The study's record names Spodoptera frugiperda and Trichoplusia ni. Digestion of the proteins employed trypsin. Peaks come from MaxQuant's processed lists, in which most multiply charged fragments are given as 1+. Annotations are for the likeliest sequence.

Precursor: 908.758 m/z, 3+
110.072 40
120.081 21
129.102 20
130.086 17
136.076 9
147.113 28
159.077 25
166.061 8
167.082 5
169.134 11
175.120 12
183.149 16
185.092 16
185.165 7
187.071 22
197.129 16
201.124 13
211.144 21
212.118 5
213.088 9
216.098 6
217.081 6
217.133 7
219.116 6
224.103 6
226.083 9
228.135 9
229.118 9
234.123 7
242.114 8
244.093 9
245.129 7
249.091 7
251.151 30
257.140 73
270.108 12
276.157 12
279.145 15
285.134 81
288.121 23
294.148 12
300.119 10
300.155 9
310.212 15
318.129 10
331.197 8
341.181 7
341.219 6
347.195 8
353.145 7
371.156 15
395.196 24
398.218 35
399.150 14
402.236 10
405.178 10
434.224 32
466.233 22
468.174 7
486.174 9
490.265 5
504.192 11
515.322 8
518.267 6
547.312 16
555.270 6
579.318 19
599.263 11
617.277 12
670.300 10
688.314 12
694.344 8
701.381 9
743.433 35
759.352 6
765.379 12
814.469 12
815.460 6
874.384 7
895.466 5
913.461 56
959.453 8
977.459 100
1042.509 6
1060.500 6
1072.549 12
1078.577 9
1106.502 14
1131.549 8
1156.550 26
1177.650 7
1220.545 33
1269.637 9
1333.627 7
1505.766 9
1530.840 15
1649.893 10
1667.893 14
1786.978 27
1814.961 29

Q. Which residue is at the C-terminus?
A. Lysine, written K.

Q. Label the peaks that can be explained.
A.
- 147.113: y1
- 294.148: y2
- 395.196: y3
- 466.233: y4
- 579.318: y5
- 694.344: y6
- 765.379: y7
- 977.459: y9
- 1106.502: y10
- 1220.545: y11
- 1333.627: y12
- 187.071: b2
- 288.121: b3
- 504.192: b5
- 617.277: b6
- 688.314: b7
- 759.352: b8
- 874.384: b9
- 129.102: y1-H2O
- 130.086: y1-NH3
- 331.197: y3-CH4SO
- 402.236: y4-CH4SO
- 515.322: y5-CH4SO
- 701.381: y7-CH4SO
- 913.461: y9-CH4SO
- 959.453: y9-H2O
- 1042.509: y10-CH4SO
- 1156.550: y11-CH4SO
- 1269.637: y12-CH4SO
- 270.108: b3-H2O
- 371.156: b4-H2O
- 599.263: b6-H2O
- 670.300: b7-H2O
- 159.077: a2
- 300.119: int(TTD-H2O)
- 300.155: int(DLA)
- 318.129: int(TTD)
- 399.150: int(PDAD)
- 405.178: int(GTM(ox)V)

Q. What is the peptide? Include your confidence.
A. DATTDLAADLGTM(ox)VINEPDADLATM(ox)K (firm, 99%)

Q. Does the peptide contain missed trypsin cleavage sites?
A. None were missed.

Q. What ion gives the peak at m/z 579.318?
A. The signal at m/z 579.318 corresponds to y5, namely the last 5 residues (LATMK), charge 1+.

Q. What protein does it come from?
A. non-specific serine/threonine protein kinase (LOC118277583, A0A9R0DGG8, Spodoptera frugiperda), residues 386 to 411.

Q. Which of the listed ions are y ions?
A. y1, y2, y3, y4, y5, y6, y7, y9, y10, y11 and y12.